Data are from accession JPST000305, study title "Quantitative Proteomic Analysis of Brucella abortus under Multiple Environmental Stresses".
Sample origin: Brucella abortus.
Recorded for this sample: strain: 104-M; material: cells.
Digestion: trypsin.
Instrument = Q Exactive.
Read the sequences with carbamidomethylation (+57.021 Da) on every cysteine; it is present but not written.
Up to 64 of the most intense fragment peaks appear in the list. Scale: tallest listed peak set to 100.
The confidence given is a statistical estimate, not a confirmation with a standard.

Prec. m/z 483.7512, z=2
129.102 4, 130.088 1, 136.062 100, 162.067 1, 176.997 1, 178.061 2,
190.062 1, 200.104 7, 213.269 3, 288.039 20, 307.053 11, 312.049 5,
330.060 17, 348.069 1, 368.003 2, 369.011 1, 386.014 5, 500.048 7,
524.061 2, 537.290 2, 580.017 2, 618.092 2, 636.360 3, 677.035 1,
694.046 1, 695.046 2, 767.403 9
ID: AQMVQRPH (prob. 0.70); else something unlisted (prob. 0.30)
What each peak is: b2 200.104; y4 537.290; y5 636.360; y6 767.403